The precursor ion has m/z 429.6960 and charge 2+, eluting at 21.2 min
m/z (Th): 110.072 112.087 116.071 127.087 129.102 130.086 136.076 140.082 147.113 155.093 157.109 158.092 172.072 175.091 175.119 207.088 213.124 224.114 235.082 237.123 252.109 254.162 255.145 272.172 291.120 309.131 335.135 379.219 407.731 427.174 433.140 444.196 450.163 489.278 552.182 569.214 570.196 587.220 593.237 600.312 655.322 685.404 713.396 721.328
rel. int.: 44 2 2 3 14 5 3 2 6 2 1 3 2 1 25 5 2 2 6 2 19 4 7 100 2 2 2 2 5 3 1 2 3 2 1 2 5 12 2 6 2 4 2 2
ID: HNGYDPR
ID confidence: 0.99
PTMs: none
Chemical formula: C36H51N13O12
Error: -0.7 ppm
Intensity explained: 77%
Cleavages seen: 5 of 6
Precursor neutral mass: 857.377 Da
Peak annotations:
y1 175.119
y2 272.172
y6 721.328
b2 252.109
b3 309.131
b5 587.220
y1-H2O 157.109
y1-NH3 158.092
y2-H2O 254.162
y2-NH3 255.145
b2-NH3 235.082
b3-H2O 291.120
b5-H2O 569.214
b5-NH3 570.196
a2 224.114
int NG 172.072
int NGY 335.135
int NGYD 450.163
immonium H 110.072
immonium R-NH3 112.087
immonium Y 136.076

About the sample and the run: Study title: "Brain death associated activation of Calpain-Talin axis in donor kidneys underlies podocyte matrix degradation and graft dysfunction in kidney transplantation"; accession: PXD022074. organism=Homo sapiens. Recorded for this sample: run type: fraction series; material: kidney cortex biopsy, pooled; fraction: gel slice 15. The peptides result from digestion with trypsin. Data were collected on Q Exactive HF.